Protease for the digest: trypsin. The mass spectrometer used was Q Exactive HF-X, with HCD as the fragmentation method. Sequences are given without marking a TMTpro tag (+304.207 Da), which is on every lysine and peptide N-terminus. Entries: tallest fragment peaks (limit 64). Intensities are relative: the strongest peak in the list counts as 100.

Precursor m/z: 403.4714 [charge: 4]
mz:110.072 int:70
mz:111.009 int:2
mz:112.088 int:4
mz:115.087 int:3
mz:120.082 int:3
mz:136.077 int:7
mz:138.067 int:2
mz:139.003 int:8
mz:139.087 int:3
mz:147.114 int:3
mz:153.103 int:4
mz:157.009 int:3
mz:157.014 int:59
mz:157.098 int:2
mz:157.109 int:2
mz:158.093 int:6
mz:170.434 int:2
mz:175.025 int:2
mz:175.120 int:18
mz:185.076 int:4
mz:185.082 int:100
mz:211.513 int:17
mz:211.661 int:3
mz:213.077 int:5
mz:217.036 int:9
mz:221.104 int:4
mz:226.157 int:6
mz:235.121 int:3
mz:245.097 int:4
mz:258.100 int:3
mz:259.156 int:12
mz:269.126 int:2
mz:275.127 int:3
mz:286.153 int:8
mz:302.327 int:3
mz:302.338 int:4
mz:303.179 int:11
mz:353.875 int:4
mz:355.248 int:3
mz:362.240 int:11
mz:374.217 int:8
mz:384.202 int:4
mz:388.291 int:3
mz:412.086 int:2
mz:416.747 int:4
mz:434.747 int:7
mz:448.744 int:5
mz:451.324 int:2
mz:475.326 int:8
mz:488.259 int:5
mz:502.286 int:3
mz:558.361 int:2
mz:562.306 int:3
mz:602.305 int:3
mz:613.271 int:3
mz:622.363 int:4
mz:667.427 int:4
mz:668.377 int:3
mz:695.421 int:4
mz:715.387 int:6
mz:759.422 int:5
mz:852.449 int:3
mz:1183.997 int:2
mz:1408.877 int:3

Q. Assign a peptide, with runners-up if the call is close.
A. GLM(ox)HHLNNAQR
Certainty: secure, 99%

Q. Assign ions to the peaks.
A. y1 (175.12); y2 (303.18); y3 (374.22); y4 (488.26); y5 (602.31); y6 (715.39); y7 (852.45); b1 (362.24); b2 (475.33); b3 (622.36); b4 (759.42); b5^2 (448.74); b7^2 (562.31); y1-H2O (157.11); y1-NH3 (158.09); y2-NH3 (286.15); b3-CH4SO (558.36); b4-CH4SO (695.42); immonium H (110.07); immonium R-NH3 (112.09)

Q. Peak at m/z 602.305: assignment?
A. m/z 602.305 corresponds to y5, i.e. the last 5 residues (NNAQR), charge 1+.

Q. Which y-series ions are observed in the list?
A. y1, y2, y3, y4, y5, y6 and y7.

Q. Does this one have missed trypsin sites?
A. No.